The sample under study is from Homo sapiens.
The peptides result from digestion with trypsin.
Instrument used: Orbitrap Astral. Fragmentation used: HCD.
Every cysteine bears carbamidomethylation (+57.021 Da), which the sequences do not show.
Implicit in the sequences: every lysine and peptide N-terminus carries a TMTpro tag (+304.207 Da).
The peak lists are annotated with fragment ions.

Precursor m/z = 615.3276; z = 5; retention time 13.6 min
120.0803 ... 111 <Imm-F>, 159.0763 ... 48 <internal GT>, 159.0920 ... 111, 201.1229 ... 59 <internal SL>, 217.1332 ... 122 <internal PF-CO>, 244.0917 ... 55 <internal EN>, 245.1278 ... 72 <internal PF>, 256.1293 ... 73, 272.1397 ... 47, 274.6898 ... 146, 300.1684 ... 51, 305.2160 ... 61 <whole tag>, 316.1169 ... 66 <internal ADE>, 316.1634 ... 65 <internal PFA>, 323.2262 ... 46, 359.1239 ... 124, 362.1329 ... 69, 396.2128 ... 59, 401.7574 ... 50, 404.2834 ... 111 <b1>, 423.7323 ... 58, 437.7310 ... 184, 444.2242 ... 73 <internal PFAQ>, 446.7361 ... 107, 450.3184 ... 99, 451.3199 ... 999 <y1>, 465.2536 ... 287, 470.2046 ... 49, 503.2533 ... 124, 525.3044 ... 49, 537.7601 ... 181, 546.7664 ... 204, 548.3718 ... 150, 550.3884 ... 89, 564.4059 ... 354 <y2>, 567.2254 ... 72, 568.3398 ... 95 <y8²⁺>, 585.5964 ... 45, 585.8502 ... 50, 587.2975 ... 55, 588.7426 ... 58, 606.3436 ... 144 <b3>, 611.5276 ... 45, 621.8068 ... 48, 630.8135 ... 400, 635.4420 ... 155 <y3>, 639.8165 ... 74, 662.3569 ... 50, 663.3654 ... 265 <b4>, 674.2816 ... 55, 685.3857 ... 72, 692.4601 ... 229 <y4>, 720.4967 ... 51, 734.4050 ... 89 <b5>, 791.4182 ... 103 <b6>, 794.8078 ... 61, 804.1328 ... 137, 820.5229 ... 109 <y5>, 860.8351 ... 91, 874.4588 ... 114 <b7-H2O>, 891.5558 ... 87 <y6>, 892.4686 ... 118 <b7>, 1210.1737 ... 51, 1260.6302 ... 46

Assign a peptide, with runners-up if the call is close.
{"VSN(+0.98)GAGTMSVSLVADENPFAQGALK": "95%"}